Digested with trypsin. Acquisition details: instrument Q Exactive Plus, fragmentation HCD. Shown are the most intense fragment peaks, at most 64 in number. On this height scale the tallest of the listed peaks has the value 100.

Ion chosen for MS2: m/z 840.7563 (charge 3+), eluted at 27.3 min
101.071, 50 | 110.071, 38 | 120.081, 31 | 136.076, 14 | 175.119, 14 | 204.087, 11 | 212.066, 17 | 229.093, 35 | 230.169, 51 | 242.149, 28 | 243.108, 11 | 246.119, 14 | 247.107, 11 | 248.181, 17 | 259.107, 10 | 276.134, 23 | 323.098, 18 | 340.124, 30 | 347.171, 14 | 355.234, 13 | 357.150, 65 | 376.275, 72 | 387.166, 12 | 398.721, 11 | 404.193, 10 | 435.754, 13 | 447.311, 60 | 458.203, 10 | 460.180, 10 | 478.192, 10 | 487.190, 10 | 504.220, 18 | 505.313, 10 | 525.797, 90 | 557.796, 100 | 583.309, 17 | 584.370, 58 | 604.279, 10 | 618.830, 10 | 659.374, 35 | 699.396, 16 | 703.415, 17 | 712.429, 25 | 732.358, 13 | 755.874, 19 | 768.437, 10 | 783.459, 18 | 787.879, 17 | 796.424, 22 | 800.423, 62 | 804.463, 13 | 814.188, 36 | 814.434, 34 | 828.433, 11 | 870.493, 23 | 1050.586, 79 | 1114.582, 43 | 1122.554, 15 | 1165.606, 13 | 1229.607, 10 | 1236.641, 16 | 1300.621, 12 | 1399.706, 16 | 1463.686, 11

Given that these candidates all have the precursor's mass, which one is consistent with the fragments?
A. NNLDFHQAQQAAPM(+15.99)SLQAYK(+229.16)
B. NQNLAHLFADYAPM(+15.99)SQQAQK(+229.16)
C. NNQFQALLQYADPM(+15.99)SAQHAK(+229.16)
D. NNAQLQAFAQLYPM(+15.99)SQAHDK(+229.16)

C

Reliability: 85%
Alternatives: NNQFQALLQYADP(+15.99)MSAQHAK(+229.16) (15%)
Peak labels, assuming the first: 101.071 (immonium Q) | 110.071 (immonium H) | 120.081 (immonium F) | 136.076 (immonium Y) | 212.066 (b2-NH3) | 229.093 (b2) | 230.169 (tag ion) | 242.149 (internal-LQ) | 243.108 (internal-NQ) | 276.134 (internal-QF) | 340.124 (b3-NH3) | 347.171 (internal-FQA) | 355.234 (internal-LLQ) | 357.150 (b3) | 376.275 (y1) | 404.193 (internal-QFQ) | 435.754 (y6++) | 447.311 (y2) | 478.192 (internal-QYAD) | 487.190 (b4-NH3) | 504.220 (b4) | 525.797 (y8-CH4SO++) | 557.796 (y8++) | 584.370 (y3) | 712.429 (y4) | 732.358 (y11++) | 783.459 (y5) | 787.879 (y12-NH3++) | 870.493 (y6) | 1050.586 (y8-CH4SO) | 1114.582 (y8) | 1165.606 (y9-CH4SO) | 1229.607 (y9) | 1236.641 (y10-CH4SO) | 1399.706 (y11-CH4SO)